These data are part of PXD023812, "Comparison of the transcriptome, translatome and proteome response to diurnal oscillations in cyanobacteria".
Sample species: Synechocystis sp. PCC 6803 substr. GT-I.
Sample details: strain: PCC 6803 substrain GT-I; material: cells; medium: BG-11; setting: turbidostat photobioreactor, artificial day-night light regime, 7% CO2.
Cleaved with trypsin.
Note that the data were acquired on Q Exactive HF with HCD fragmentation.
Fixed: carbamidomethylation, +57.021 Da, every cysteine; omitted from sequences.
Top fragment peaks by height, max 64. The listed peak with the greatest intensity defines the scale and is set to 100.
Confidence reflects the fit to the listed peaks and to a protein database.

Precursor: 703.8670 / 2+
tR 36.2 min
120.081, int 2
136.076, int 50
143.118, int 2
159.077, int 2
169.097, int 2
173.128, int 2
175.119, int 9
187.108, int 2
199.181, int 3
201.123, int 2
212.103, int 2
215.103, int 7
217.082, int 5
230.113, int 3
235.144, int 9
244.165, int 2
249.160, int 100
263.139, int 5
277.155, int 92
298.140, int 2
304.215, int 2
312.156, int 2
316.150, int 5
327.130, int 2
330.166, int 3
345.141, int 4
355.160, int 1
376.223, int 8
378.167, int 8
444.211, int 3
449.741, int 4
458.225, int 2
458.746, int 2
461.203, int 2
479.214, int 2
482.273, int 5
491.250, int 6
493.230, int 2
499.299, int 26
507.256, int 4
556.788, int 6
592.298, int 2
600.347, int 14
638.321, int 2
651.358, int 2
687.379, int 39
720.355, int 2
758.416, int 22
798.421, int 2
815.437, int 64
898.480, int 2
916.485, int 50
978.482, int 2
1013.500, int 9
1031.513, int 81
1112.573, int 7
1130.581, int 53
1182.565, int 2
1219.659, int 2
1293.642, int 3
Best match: LYVDTGASTPNLR
Assignment confidence: 0.99
Could also be: -
Elemental formula: C61H99N17O21
Calculated monoisotopic mass: 1405.7201 Da
Precursor mass error: -0.5 ppm
Intensity explained: 95%
Backbone bonds with an ion: 10 of 12
Ions assigned: 175.12 -> y1+; 499.30 -> y4+; 600.35 -> y5+; 687.38 -> y6+; 758.42 -> y7+; 815.44 -> y8+; 916.49 -> y9+; 458.75 -> y9++; 1031.51 -> y10+; 1130.58 -> y11+; 1293.64 -> y12+; 277.16 -> b2+; 376.22 -> b3+; 491.25 -> b4+; 592.30 -> b5+; 720.36 -> b7+; 482.27 -> y4-NH3+; 898.48 -> y9-H2O+; 449.74 -> y9-H2O++; 1013.50 -> y10-H2O+; 507.26 -> y10-H2O++; 1112.57 -> y11-H2O+; 556.79 -> y11-H2O++; 638.32 -> y12-H2O++; 249.16 -> a2+; 159.08 -> int. TG; 187.11 -> int. VD-CO; 212.10 -> int. PN; 215.10 -> int. VD; 217.08 -> int. DT; 230.11 -> int. TGA; 235.14 -> int. YV-CO; 263.14 -> int. YV; 298.14 -> int. VDT-H2O; 316.15 -> int. VDT; 345.14 -> int. DTGA; 378.17 -> int. YVD; 479.21 -> int. YVDT; 136.08 -> Y immonium